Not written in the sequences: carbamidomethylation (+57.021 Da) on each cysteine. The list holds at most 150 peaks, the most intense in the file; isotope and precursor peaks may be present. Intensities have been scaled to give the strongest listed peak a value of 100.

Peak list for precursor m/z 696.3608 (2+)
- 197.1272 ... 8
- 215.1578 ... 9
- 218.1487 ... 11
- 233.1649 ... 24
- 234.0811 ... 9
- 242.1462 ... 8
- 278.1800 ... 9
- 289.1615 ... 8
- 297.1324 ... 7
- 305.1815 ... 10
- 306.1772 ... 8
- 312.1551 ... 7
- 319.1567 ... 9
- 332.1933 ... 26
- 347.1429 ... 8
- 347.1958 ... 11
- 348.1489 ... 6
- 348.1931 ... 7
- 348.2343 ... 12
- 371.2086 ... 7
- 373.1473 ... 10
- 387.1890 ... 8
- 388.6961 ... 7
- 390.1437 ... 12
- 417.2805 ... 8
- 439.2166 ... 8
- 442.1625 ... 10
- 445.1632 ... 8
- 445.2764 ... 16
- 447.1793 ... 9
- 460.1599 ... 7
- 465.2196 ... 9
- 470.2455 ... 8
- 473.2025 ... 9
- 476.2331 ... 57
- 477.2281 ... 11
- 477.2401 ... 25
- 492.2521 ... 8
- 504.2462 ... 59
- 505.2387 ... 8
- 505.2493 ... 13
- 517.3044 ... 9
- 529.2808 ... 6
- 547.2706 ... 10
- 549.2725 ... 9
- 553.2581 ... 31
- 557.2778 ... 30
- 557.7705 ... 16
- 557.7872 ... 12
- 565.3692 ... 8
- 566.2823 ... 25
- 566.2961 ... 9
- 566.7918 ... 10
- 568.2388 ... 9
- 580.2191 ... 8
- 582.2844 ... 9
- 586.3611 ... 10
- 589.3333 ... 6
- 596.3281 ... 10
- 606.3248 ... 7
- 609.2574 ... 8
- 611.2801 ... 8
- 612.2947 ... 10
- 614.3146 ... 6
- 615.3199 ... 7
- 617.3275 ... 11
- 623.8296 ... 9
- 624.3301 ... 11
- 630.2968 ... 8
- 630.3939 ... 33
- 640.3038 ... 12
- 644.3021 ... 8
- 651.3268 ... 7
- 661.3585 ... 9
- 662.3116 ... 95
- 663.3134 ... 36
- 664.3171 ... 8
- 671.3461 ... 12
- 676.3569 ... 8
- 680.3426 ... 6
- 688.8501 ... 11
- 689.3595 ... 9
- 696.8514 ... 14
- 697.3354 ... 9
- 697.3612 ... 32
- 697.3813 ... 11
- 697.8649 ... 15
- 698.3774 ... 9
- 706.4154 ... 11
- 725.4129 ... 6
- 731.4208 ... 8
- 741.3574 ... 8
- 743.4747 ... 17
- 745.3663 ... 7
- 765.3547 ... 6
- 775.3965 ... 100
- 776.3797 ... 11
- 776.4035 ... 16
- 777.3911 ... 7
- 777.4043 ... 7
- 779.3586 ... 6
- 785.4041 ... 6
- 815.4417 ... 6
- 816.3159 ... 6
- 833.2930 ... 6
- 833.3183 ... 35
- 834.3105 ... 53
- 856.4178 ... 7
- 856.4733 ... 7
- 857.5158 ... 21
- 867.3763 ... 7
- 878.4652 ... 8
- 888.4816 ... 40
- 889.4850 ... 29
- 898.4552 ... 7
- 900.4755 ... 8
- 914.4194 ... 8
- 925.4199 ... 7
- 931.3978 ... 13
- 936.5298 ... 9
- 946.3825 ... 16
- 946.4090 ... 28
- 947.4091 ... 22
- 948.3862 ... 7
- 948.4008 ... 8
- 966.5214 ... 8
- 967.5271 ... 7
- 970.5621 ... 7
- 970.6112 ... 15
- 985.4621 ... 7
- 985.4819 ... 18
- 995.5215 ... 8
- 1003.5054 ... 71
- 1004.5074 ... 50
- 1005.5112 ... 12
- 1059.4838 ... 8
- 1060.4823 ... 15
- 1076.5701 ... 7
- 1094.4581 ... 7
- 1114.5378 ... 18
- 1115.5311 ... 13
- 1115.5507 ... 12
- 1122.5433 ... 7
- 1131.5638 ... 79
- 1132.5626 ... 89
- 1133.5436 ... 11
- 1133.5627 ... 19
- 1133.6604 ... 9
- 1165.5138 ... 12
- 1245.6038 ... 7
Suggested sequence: FLQDILWEEAK - high, 99%
Formula: C66H98N14O19 | Theoretical neutral mass: 1390.7133 Da | Backbone bonds with an ion: 8 of 10 | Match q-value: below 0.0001 | Measured neutral mass: 1390.707 Da | Order taken from the database: F1-L2
Assignments: 775.3965 (y6), 662.3116 (y5), 1132.5626 (y9+i), 1131.5638 (y9), 1003.5054 (y8), 504.2462 (b4), 476.2331 (y4), 1004.5074 (y8+i), 888.4816 (y7), 663.3134 (y5+i), 557.2778 (y9-H2O(2+)), 889.4850 (y7+i), 477.2401 (y4+i), 566.2823 (y9(2+)), 233.1649 (a2), 1133.5627 (y9+2i), 1114.5378 (y9-NH3), 776.4035 (y6+i), 557.7705 (y9-NH3(2+)), 505.2493 (b4+i), 1005.5112 (y8+2i), 1115.5507 (y9-NH3+i), 218.1487 (y2), 617.3275 (b5), 644.3021 (y5-H2O), 664.3171 (y5+2i), 777.4043 (y6+2i), 371.2086 (b3-H2O), 1245.6038 (b10), 589.3333 (a5), 614.3146 (y10-NH3(2+))

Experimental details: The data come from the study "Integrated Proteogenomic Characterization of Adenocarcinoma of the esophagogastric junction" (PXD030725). Species: Homo sapiens. Sample conditions: material: esophagogastric junction tissue. Proteolysis was carried out with trypsin. Spectra were acquired on autoflex.